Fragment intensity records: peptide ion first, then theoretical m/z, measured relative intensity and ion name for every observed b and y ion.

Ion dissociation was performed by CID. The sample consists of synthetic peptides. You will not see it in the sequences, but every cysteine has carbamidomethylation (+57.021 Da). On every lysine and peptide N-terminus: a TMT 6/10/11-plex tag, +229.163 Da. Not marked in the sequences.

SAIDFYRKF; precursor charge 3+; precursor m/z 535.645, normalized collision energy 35
• 388.239 (int. 2) <b2>
• 421.758 (int. 3) <y4++>
• 495.292 (int. 100) <y5++>
• 501.323 (int. 2) <b3>
• 523.344 (int. 4) <y2>
• 616.350 (int. 38) <b4>
• 644.866 (int. 1) <y8++>
• 763.419 (int. 3) <b5>

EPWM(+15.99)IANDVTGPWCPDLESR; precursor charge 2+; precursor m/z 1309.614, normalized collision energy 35
• 504.278 (int. 56) <y4>
• 642.345 (int. 17) <b3>
• 716.357 (int. 56) <y6>
• 789.380 (int. 22) <b4>
• 858.886 (int. 6) <y15++>
• 876.388 (int. 28) <y7>
• 902.464 (int. 22) <b5>
• 915.428 (int. 11) <y16++>
• 973.501 (int. 17) <b6>
• 988.946 (int. 6) <y17++>
• 1062.467 (int. 17) <y8>
• 1081.985 (int. 6) <y18++>
• 1087.544 (int. 11) <b7>
• 1130.512 (int. 22) <y19++>
• 1159.520 (int. 50) <y9>
• 1202.571 (int. 72) <b8>
• 1216.542 (int. 78) <y10>
• 1317.589 (int. 33) <y11>
• 1402.687 (int. 17) <b10>
• 1416.658 (int. 100) <y12>
• 1459.709 (int. 11) <b11>
• 1531.685 (int. 17) <y13>
• 1645.728 (int. 22) <y14>
• 1716.765 (int. 33) <y15>
• 1742.841 (int. 11) <b13>
• 1829.849 (int. 11) <y16>
• 1902.872 (int. 6) <b14>

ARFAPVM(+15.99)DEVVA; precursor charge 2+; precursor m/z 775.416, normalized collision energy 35
• 509.789 (int. 2) <b7++>
• 567.302 (int. 21) <b8++>
• 631.824 (int. 31) <b9++>
• 675.414 (int. 5) <b4>
• 681.358 (int. 71) <b10++>
• 730.892 (int. 100) <b11++>
• 871.535 (int. 2) <b6>
• 1262.640 (int. 2) <b9>
• 1361.708 (int. 5) <b10>